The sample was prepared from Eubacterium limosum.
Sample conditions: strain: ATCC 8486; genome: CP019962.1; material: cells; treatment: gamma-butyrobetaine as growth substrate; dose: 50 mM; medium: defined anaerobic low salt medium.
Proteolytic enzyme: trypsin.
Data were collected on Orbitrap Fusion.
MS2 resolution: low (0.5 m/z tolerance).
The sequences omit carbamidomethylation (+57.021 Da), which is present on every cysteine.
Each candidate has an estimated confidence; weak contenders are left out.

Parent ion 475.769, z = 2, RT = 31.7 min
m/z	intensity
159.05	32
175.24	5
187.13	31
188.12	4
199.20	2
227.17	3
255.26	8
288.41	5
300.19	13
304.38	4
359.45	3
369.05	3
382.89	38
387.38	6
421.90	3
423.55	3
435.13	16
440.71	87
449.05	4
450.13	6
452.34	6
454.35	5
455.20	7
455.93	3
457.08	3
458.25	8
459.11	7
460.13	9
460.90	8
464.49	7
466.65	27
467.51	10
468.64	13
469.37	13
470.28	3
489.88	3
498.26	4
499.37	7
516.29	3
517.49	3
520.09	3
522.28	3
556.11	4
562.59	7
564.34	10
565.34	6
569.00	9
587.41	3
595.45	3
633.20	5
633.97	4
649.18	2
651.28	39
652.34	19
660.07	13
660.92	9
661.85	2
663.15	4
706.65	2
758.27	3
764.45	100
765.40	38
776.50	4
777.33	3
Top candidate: SVISEFIR, probability 99%
PTMs: none
Formula: C43H71N11O13
Intensity explained: 53%
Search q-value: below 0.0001
Order not fixed by the main ion series: S1-V2, F6-I7
Assignments: a_2 at 159.05, y_1 at 175.24, b_2 at 187.13, b_3 at 300.19, y_6(2+) at 382.89, b_4 at 387.38, y_3 at 435.13, parent-H2O(2+) at 466.65, b_5-H2O at 498.26, b_5 at 516.29, y_4 at 564.34, y_5 at 651.28, y_5 iso1 at 652.34, y_6 at 764.45, y_6 iso1 at 765.40, b_7 at 776.50